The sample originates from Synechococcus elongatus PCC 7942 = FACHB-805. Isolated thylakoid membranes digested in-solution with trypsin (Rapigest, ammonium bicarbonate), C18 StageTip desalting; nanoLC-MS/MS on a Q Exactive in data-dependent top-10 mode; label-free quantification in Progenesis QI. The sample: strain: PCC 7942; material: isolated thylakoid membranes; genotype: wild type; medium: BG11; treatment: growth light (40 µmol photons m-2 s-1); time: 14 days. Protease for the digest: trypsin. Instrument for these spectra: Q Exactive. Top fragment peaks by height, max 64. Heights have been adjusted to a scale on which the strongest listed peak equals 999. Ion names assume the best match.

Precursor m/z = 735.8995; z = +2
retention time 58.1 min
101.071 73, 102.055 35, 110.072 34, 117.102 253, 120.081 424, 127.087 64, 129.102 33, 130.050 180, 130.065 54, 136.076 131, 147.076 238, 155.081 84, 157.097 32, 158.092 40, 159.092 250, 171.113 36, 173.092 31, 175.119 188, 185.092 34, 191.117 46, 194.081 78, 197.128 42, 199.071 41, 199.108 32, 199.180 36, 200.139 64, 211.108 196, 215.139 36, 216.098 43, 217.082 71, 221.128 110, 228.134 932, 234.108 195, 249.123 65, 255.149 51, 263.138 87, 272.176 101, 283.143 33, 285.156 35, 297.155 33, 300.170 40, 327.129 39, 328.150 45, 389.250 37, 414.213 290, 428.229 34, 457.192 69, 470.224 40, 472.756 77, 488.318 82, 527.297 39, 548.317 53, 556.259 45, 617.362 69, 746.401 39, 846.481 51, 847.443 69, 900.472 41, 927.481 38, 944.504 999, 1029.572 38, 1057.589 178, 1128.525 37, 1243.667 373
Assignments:
944.504,y8
228.134,b2
1243.667,y10
414.213,b3
159.092,imm. W
211.108,b2-NH3
175.119,y1
1057.589,y9
272.176,internal-WL-CO
488.318,y4
472.756,y8^2+
101.071,imm. Q
847.443,y7
617.362,y5
457.192,internal-PTEE
200.139,a2
328.150,internal-PTE
556.259,internal-PTEEV
197.128,internal-TL-H2O
158.092,y1-NH3
300.170,internal-WL
746.401,y6
527.297,b4
927.481,y8-NH3
389.250,y3
171.113,internal-PT-CO
215.139,internal-TL
102.055,imm. E
428.229,internal-QWL
199.108,internal-PT
Putative peptide: VQWLPTEEVTLR
Confidence: very high
PTMs: none
Chemical formula: C67H107N17O20
Monoisotopic mass: 1469.7878 Da
Mass error: -2.3 ppm
Intensity explained: 62%
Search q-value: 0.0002
Protein match: Methyltransferase type 11 domain-containing protein (Synpcc7942_1903, Q31LY6)
Residues: 343-354
Protein's organism: Synechococcus elongatus
Neutral mass: 1469.784 Da
Order not fixed by the main ion series: V1-Q2, T10-L11